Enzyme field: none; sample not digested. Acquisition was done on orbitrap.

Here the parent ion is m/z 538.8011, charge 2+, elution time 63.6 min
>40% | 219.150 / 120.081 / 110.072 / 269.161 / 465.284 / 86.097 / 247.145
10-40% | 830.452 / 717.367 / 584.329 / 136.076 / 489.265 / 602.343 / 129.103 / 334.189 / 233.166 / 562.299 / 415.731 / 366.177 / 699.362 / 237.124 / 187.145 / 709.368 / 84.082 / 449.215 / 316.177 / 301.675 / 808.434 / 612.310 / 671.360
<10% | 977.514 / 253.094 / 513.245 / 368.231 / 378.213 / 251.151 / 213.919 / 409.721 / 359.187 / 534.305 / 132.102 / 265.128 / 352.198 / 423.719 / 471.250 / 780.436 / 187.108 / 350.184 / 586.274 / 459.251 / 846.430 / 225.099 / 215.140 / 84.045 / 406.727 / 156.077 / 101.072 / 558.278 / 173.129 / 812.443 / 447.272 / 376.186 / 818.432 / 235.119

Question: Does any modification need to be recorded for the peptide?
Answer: No, nothing to report.

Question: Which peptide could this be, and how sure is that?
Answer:
1) VFIDHPVHL 0.99

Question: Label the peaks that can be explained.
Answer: y(1) 132.102, y(2) 269.161, y(3) 368.231, y(4) 465.284, y(5) 602.343, y(5)++ 301.675, y(6) 717.367, y(6)++ 359.187, y(7) 830.452, y(7)++ 415.731, y(8) 977.514, y(8)++ 489.265, b(2) 247.145, b(5) 612.310, b(6) 709.368, b(7) 808.434, y(2)-H2O 251.151, y(4)-H2O 447.272, y(6)-H2O 699.362, y(6)-H2O++ 350.184, y(7)-H2O 812.443, y(7)-H2O++ 406.727, a(2) 219.150, a(7) 780.436, internal DH-CO 225.099, internal HP 235.119, internal DH 253.094, internal HPV 334.189, internal IDH 366.177, internal FID 376.186, internal DHPV 449.215, internal HPVH 471.250, internal FIDH 513.245, imm L/I 86.097, imm H 110.072, imm F 120.081

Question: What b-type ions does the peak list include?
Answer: b2, b5, b6 and b7.